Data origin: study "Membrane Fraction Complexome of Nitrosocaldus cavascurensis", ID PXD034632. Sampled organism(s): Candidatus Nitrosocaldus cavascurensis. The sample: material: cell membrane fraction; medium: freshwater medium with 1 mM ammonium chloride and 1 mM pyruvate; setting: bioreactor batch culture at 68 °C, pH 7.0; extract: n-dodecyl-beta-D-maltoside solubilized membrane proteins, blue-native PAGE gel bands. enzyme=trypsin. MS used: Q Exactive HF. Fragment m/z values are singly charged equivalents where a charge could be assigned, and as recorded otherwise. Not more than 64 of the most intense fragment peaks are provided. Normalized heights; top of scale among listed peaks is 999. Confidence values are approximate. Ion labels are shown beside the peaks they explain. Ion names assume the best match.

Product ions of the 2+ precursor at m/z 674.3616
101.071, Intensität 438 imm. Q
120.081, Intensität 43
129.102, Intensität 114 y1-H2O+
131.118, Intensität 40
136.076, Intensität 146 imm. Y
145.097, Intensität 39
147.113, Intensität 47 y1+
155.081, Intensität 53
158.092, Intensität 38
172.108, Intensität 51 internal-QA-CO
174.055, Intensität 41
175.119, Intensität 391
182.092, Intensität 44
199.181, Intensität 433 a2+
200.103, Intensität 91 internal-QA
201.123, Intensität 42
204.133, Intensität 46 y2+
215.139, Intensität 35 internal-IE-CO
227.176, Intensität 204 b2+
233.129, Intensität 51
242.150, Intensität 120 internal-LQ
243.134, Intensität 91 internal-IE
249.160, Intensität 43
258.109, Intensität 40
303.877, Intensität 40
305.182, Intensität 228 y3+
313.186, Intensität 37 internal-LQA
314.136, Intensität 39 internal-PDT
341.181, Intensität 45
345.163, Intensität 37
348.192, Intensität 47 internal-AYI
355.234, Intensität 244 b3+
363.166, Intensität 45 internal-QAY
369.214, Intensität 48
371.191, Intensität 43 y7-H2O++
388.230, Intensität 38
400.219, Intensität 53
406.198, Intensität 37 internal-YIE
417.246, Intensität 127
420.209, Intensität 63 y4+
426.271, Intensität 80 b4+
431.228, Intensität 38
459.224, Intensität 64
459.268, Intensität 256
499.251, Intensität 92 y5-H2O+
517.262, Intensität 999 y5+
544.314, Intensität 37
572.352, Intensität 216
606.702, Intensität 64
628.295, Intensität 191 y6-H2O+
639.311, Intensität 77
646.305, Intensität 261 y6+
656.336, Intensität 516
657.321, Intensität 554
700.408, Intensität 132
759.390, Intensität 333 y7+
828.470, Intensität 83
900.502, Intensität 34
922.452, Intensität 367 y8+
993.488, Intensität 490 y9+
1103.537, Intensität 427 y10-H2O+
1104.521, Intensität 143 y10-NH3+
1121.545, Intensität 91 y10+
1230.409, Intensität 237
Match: LLQAYIEPDTGK
P(correct): 99%
Error: +0.3 ppm
Matched intensity: 63%
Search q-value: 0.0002
Source protein: Putative adhesin (NCAV_1344, A0A2K5AS86)
Location: 883-894
Organism: Candidatus Nitrosocaldus
Precursor neutral mass: 1346.709 Da
Order not fixed by the main ion series: none